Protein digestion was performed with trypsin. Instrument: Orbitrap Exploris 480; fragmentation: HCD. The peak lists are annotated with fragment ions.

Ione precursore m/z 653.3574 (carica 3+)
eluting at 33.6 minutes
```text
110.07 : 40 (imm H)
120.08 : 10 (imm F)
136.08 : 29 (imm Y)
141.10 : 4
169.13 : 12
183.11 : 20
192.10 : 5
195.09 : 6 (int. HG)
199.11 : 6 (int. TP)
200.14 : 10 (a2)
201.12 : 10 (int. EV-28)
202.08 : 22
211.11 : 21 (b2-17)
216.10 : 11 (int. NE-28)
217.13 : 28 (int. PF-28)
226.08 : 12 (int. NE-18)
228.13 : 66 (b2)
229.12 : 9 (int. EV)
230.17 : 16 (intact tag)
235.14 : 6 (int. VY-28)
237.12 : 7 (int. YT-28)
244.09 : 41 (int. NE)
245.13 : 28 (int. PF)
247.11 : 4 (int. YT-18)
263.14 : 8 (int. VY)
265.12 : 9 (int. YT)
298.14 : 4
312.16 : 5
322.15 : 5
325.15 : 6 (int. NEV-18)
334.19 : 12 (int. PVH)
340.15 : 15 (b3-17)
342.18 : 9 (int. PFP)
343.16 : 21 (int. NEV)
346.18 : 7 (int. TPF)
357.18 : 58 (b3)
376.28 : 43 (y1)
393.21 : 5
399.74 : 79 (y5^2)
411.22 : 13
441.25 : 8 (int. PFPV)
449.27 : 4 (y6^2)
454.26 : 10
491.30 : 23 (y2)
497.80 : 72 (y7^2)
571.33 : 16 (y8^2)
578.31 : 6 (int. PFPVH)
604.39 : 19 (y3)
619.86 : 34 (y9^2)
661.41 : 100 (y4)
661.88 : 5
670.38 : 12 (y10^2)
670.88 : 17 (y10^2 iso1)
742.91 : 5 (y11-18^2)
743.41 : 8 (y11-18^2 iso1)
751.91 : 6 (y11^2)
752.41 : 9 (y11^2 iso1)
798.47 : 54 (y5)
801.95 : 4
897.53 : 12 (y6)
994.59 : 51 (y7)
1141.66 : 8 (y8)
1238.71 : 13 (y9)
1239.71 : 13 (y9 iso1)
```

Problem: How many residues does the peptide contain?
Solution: 15 residues.

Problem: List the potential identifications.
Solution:
1) INEVYTPFPVHGLDK(+229.16)	high